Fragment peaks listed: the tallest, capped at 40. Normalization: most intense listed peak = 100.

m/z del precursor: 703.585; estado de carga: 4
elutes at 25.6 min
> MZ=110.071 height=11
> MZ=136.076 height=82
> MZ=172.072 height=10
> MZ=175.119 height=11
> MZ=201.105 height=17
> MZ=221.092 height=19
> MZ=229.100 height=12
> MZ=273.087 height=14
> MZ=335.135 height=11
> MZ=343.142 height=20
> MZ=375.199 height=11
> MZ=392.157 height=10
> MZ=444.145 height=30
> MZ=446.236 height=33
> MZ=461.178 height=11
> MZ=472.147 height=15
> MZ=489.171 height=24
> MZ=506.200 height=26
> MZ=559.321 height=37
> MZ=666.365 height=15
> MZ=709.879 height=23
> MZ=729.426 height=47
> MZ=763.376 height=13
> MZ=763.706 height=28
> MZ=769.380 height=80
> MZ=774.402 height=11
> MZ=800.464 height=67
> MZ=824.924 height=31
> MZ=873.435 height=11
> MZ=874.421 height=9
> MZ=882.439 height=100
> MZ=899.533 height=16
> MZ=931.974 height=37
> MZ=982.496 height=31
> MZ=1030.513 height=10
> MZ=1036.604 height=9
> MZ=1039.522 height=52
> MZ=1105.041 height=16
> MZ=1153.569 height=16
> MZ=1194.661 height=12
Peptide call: YGNGNPMNTVDTESHGTHVAGIIAAER
P(correct): 0.99
Calculated monoisotopic mass: 2810.3042 Da
Cleavages seen: 21 of 26
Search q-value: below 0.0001
Precursor neutral mass: 2810.311 Da
Order not shown by the fragments: Y1-G2, G16-H18, G21-I22, A25-E26
Fragment ions:
- immonium H, 110.071
- immonium Y, 136.076
- internal GN, 172.072
- y1, 175.119
- internal PM-CO, 201.105
- b2, 221.092
- internal PM, 229.100
- b3, 335.135
- internal NPM, 343.142
- y3, 375.199
- b4, 392.157
- y4, 446.236
- b5-NH3, 489.171
- b5, 506.200
- y5, 559.321
- y13²⁺, 666.365
- y14²⁺, 709.879
- y7, 729.426
- y22³⁺, 769.380
- y15²⁺, 774.402
- y8, 800.464
- y16²⁺, 824.924
- y17-H2O²⁺, 873.435
- y17²⁺, 882.439
- y9, 899.533
- y18²⁺, 931.974
- y19²⁺, 982.496
- y20-H2O²⁺, 1030.513
- y20²⁺, 1039.522
- y21²⁺, 1105.041
- y22²⁺, 1153.569
- y12, 1194.661

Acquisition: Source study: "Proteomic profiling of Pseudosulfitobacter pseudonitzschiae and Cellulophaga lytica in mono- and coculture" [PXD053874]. Species in the dataset: Cellulophaga lytica and Pseudosulfitobacter pseudonitzschiae. Recorded for this sample: material: cells from agar colonies; medium: RMAR agar (1.2% agar). Digestion was done with trypsin. Mass spectrometer: Orbitrap Exploris 480. Fragmentation method: HCD.